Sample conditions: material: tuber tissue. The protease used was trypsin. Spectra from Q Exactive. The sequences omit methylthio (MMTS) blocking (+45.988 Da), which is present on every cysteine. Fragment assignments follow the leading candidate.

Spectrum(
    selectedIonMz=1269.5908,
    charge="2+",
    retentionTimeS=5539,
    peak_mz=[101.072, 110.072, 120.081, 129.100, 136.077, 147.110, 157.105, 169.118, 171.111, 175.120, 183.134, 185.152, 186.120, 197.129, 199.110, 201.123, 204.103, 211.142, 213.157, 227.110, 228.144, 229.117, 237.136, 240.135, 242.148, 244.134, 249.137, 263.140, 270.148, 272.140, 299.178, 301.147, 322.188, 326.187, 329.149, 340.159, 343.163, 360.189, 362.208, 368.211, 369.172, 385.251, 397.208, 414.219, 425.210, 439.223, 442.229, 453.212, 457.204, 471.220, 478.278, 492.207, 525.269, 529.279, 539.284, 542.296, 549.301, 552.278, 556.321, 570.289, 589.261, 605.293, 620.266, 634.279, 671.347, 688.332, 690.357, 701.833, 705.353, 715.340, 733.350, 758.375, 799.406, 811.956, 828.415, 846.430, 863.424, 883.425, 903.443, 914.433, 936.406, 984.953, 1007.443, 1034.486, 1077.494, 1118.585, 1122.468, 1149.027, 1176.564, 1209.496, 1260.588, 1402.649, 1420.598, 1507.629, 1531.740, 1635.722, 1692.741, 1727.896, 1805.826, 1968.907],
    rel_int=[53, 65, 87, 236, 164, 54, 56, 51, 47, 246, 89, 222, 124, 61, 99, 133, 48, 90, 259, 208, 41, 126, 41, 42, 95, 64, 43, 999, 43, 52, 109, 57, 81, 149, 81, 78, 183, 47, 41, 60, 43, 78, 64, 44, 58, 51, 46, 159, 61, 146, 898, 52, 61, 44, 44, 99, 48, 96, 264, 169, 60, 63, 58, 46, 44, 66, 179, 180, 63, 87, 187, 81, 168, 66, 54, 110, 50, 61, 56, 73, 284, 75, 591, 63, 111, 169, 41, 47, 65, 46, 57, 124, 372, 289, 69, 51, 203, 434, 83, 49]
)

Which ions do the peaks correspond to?
ion	m/z
y1+	175.120
y2+	322.188
y4+	478.278
y6+	690.357
y8+	936.406
y9+	1007.443
y10+	1122.468
y11+	1209.496
y13+	1420.598
y14+	1507.629
y15+	1635.722
y16+	1692.741
y17+	1805.826
y18+	1968.907
y18++	984.953
y19++	1034.486
y22++	1149.027
b3+	242.148
b6+	471.220
b7+	570.289
b8+	733.350
b9+	846.430
b12+	1118.585
b16+	1531.740
b6-H2O+	453.212
b7-H2O+	552.278
b8-H2O+	715.340
b9-H2O+	828.415
a2+	101.072
a7+	542.296
a8+	705.353
p-H2O++	1260.588
internal LG	171.111
internal VY	263.140
internal LGGD	343.163
imm F	120.081
imm Y	136.077

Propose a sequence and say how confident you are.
{"GALGGDVYLGKSPNSDAPCPDGVFR": 0.99}

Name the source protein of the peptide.
Aspartic protease inhibitor 3 (P58518), residues 12 to 36 (not unique: other genes encoding it, 29).